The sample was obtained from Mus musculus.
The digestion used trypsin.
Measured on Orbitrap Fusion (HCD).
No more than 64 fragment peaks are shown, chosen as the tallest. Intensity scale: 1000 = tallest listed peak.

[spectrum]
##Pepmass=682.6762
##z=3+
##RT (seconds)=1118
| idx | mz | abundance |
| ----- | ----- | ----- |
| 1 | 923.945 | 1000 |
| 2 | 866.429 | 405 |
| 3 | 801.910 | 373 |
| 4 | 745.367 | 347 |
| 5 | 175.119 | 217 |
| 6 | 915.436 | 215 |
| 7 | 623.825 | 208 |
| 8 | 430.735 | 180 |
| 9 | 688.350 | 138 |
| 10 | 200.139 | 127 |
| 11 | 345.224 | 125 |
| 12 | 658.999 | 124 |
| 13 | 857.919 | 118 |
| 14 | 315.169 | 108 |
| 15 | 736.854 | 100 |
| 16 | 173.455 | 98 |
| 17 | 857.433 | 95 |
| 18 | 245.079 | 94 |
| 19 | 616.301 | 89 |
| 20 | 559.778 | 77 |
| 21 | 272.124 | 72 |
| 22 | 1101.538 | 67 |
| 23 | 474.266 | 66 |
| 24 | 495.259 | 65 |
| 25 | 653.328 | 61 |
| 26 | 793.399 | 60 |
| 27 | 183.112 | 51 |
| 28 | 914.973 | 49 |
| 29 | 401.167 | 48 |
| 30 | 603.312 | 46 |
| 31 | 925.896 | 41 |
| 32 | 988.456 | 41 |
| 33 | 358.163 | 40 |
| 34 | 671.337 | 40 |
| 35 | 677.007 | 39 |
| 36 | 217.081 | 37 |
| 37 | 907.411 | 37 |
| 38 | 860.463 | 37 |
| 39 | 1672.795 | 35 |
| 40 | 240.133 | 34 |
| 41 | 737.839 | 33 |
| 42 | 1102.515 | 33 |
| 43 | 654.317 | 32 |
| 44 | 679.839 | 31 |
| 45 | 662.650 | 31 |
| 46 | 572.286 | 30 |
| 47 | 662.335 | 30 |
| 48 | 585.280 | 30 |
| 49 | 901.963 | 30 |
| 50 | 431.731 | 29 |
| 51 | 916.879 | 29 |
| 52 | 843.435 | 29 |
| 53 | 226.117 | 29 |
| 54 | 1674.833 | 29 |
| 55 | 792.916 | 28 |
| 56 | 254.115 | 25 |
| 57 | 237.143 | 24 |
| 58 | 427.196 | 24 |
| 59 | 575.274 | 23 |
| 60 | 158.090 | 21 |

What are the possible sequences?
- AKDELNEKEETREEAVR (0.99)

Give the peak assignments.
175.119: y1+
345.224: y3+
474.266: y4+
603.312: y5+
860.463: y7+
430.735: y7++
495.259: y8++
559.778: y9++
623.825: y10++
688.350: y11++
745.367: y12++
801.910: y13++
866.429: y14++
923.945: y15++
616.301: y15+++
658.999: y16+++
200.139: b2+
315.169: b3+
671.337: b6+
158.090: y1-NH3+
843.435: y7-NH3+
679.839: y11-NH3++
736.854: y12-NH3++
792.916: y13-H2O++
793.399: y13-NH3++
857.433: y14-H2O++
857.919: y14-NH3++
915.436: y15-NH3++
183.112: b2-NH3+
653.328: b6-H2O+
654.317: b6-NH3+
585.280: b10-NH3++
677.007: parent-NH3+++
217.081: int DE-CO
245.079: int DE
358.163: int DEL